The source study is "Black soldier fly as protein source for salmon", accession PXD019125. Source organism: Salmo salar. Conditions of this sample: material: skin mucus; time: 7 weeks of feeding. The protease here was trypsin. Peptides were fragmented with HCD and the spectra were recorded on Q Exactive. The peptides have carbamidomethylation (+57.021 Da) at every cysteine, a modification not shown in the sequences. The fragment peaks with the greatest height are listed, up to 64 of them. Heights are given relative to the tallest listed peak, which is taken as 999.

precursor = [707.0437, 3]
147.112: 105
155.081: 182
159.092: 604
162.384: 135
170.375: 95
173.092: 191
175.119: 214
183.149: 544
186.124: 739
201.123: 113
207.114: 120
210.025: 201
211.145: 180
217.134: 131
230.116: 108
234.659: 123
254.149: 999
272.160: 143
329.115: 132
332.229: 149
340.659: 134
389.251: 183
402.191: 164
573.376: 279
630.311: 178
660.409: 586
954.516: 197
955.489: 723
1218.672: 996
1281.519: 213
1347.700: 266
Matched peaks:
y(1)	147.112
y(3)	332.229
y(4)	389.251
y(6)	573.376
y(7)	660.409
y(12)	1218.672
y(13)	1347.700
b(2)	173.092
b(3)	272.160
b(2)-H2O	155.081
b(3)-H2O	254.149
GK internal	186.124
TV internal	201.123
immonium W	159.092
Peptide: ATVVSEGKEPAGFWSALGGKK
Chance of being right: 90%
Matched intensity: 61%; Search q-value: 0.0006; Protein: Gelsolin (LOC106584171, A0A1S3PAL0); Protein's organism: Salmo salar; Measured neutral mass: 2118.109 Da; Order not fixed by the main ion series: A1-T2, V4-K8, P10-W14, A16-L17, G19-K20